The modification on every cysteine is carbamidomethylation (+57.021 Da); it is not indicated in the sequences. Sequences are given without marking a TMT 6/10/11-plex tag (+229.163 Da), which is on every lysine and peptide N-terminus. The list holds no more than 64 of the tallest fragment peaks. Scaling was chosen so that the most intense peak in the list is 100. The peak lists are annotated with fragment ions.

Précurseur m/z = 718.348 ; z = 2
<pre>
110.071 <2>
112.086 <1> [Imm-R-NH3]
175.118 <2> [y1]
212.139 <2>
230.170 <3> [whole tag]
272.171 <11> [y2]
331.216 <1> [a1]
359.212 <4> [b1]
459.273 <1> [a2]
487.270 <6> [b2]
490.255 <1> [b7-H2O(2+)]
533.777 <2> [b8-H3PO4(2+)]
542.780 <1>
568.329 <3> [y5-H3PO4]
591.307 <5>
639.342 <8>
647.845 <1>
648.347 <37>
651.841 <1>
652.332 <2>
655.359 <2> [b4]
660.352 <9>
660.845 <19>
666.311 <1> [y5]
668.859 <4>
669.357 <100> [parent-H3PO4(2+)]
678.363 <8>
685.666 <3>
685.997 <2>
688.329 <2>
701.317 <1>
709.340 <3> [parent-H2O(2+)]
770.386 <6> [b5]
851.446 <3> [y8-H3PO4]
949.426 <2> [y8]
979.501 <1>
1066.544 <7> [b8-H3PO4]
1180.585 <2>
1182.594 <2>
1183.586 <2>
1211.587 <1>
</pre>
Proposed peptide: EQPADRAS[Phospho]PR (0.99)
Modifications: phosphorylation on S8 | Elemental formula: C53[13C]4H96N18[15N]O22P | Calculated mass: 1434.6819 Da | Protein: E3 ubiquitin-protein ligase TTC3 isoform X1 (ttc3, A0AC58GKW7) | Residues: 766-775 | Taxon: Danio rerio | Measured neutral mass: 1434.681 Da | Order not fixed by the main ion series: P3-A4, R6-S8

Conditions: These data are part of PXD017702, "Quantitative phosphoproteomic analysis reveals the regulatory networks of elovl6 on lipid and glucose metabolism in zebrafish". The origin of the sample is Danio rerio. Enzymatic digestion was performed using trypsin. Acquired on Q Exactive Plus with HCD.